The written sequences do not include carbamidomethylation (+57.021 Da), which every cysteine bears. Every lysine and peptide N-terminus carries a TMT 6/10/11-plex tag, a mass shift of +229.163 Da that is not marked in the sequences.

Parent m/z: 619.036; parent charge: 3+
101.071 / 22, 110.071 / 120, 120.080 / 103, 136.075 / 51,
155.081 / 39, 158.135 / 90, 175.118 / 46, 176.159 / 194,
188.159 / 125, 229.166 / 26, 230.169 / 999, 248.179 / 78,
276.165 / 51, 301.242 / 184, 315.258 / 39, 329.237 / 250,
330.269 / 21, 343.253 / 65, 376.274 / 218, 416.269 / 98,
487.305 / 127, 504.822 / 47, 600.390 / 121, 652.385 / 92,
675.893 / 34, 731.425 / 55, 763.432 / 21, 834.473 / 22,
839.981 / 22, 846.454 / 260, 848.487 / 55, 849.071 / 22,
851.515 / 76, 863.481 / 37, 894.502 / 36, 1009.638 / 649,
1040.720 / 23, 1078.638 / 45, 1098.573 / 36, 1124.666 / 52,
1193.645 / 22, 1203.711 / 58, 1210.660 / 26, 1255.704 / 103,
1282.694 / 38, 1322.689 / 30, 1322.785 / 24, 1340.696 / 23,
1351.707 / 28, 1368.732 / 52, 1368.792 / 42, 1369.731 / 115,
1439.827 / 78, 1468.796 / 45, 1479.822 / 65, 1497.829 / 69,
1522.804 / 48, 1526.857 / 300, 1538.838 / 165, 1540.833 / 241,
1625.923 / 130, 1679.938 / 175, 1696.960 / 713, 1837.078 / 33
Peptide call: VSALMDKFEK
Certainty: secure, 99%
Formula: C76[13C]12H146N15[15N]3O22S | Theoretical neutral mass: 1854.0893 Da | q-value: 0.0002 | From protein: Charged multivesicular body protein 1b (NEMVEDRAFT_v1g226856, A7S5F7) | Location: 112-121 | Order taken from the database: none
Assigned peaks: 230.17 (tag ion); 1009.64 (y4); 1526.86 (y9); 846.45 (b6); 329.24 (b1); 376.27 (y1); 301.24 (a1); 487.31 (b3); 600.39 (b4); 120.08 (imm F); 1255.70 (y6); 416.27 (b2); 652.39 (y3); 1439.83 (y8); 1479.82 (b9); 1203.71 (b7); 731.43 (b5); 1124.67 (y5); 1368.79 (y7); 675.89 (b8²⁺)

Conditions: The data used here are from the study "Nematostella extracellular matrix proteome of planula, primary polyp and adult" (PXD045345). Material from Nematostella vectensis was analysed. Conditions of this sample: material: decellularized mesoglea (extracellular matrix). The digestion used trypsin. Acquisition instrument: Q Exactive.